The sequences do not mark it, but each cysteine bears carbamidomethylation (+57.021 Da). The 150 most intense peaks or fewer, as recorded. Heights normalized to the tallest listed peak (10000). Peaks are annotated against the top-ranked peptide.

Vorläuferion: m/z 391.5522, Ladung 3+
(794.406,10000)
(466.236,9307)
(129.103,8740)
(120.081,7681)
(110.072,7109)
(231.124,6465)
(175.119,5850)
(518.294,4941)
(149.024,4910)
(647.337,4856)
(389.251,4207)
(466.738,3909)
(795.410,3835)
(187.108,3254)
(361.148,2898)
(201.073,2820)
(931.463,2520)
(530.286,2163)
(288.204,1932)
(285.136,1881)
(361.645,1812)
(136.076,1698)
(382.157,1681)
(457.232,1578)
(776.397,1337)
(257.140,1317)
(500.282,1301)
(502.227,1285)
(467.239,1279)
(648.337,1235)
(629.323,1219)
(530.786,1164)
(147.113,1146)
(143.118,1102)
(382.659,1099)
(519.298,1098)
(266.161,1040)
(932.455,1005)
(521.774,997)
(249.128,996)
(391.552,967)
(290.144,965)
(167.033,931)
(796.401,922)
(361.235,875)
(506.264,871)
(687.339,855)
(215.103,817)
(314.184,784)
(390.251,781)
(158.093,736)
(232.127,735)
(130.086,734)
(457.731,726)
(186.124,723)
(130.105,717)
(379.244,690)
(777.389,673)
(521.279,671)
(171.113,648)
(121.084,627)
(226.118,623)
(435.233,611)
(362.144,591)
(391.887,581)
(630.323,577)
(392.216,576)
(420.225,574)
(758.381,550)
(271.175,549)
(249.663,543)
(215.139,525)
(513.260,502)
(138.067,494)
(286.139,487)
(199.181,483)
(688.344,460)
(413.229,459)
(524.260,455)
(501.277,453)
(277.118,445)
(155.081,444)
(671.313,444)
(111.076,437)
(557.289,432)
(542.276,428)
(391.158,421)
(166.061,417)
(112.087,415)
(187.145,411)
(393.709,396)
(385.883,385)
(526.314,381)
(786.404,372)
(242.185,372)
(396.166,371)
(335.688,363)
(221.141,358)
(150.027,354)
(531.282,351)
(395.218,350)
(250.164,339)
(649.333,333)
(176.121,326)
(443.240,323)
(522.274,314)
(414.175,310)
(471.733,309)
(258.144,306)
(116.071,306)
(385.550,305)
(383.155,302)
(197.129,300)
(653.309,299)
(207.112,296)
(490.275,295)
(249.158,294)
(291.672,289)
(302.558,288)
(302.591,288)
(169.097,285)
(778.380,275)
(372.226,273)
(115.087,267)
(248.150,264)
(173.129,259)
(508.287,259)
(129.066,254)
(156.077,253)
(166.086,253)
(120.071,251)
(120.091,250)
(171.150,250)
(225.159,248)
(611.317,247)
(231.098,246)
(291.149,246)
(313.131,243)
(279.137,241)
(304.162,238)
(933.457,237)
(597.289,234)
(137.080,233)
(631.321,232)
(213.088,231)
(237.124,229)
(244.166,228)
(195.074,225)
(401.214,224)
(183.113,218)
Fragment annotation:
| m/z | ion |
|---|---|
| 175.12 | y(1) |
| 288.20 | y(2) |
| 389.25 | y(3) |
| 518.29 | y(4) |
| 647.34 | y(5) |
| 794.41 | y(6) |
| 931.46 | y(7) |
| 466.24 | y(7)²⁺ |
| 530.29 | y(8)²⁺ |
| 242.19 | b(2) |
| 379.24 | b(3) |
| 526.31 | b(4) |
| 158.09 | y(1)-NH3 |
| 271.18 | y(2)-NH3 |
| 372.23 | y(3)-NH3 |
| 186.12 | y(3)-H2O²⁺ |
| 500.28 | y(4)-H2O |
| 629.32 | y(5)-H2O |
| 776.40 | y(6)-H2O |
| 457.23 | y(7)-H2O²⁺ |
| 521.28 | y(8)-H2O²⁺ |
| 521.77 | y(8)-NH3²⁺ |
| 225.16 | b(2)-NH3 |
| 361.24 | b(3)-H2O |
| 385.55 | p-H2O³⁺ |
| 391.55 | p³⁺ |
| 187.15 | internal TL-CO |
| 197.13 | internal TL-H2O |
| 213.09 | internal ET-H2O |
| 215.14 | internal TL |
| 231.10 | internal ET |
| 257.14 | internal HF-CO |
| 266.16 | internal KH |
| 277.12 | internal FE |
| 285.14 | internal HF |
| 396.17 | internal HFE-H2O |
| 413.23 | internal KHF |
| 414.18 | internal HFE |
| 542.28 | internal KHFE |
| 110.07 | Imm-H |
| 112.09 | Imm-R-NH3 |
| 120.08 | Imm-F |
| 111.08 | Imm-H M+1 |
| 121.08 | Imm-F M+1 |
| 176.12 | y(1) M+1 |
| 258.14 | internal HF-CO M+1 |
| 286.14 | internal HF M+1 |
| 385.88 | p-H2O³⁺ M+1 |
| 390.25 | y(3) M+1 |
| 391.89 | p³⁺ M+1 |
| 457.73 | y(7)-H2O²⁺ M+1 |
| 466.74 | y(7)²⁺ M+1 |
| 467.24 | y(7)²⁺ M+2 |
| 519.30 | y(4) M+1 |
| 522.27 | y(8)-NH3²⁺ M+1 |
| 530.79 | y(8)²⁺ M+1 |
| 531.28 | y(8)²⁺ M+2 |
| 630.32 | y(5)-H2O M+1 |
| 631.32 | y(5)-H2O M+2 |
| 648.34 | y(5) M+1 |
| 795.41 | y(6) M+1 |
Candidates, best first: {"IKHFEETLR": "99%"}
Elemental formula: C53H85N15O15
Mass error: -0.2 ppm
Share of listed intensity explained: 58%
Backbone bonds with an ion: 8 of 8
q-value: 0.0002
Source protein: Apolipophorin (GEV33_014302, A0A8J6LD42)

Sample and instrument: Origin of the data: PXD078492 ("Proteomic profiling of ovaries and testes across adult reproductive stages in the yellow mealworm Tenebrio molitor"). Taxon: Tenebrio molitor. Sample details: material: ovary; time: 1 days post-eclosion. Protease for the digest: trypsin. MS instrument: Q Exactive HF | fragmentation: HCD.